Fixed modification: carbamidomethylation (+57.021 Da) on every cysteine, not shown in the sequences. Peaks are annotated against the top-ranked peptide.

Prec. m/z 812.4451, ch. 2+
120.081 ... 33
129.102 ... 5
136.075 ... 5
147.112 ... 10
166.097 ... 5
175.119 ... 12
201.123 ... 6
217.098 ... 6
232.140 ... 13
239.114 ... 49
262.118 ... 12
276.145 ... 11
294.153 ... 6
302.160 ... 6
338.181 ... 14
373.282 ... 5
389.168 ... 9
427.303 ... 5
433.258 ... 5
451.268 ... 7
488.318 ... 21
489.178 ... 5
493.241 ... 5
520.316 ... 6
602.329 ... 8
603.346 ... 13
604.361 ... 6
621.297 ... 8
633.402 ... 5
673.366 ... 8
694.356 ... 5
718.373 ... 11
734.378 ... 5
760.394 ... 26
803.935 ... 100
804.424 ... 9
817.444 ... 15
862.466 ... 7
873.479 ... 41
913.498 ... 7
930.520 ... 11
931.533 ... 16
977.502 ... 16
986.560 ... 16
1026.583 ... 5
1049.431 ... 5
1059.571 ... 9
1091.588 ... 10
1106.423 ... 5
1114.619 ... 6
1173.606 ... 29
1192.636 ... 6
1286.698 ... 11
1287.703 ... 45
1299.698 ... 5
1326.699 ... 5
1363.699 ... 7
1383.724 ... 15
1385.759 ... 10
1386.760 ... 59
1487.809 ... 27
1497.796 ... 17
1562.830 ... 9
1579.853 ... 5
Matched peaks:
- y1, 175.119
- y4, 488.318
- y5, 603.346
- y6, 718.373
- y7, 817.444
- y8, 930.520
- y9, 1059.571
- y10, 1173.606
- y11, 1286.698
- y12, 1385.759
- b2, 239.114
- b3, 338.181
- b4, 451.268
- b6, 694.356
- y8-NH3, 913.498
- b4-H2O, 433.258
- p-NH3²⁺, 803.935
Proposed peptide: HTVINELVDDSLLR
Assignment confidence: highly likely, 90%
Lower-ranked matches: none found
PTMs: none
Molecular formula: C70H118N20O24
Monoisotopic mass: 1622.8628 Da
Precursor mass error: +7.9 ppm
Share of listed intensity explained: 37%
Cleavages seen: 10 of 13
Protein match: uS12 prolyl 3,4-dihydroxylase (SMACR_00456, A0A8S8ZSL8)
Protein positions: 62-75
Precursor neutral mass: 1622.876 Da
Residues whose order the peaks leave open: H1-T2, S11-L13

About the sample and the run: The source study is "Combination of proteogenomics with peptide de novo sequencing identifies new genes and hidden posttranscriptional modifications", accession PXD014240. Species sampled: Sordaria macrospora. The sample: strain: R19027 (wild type); genotype: wild type; genome: PRJNA391581; material: mycelium; time: 7 days; medium: BMM liquid medium; method: trypsin digestion, pH 8. The protease used was trypsin.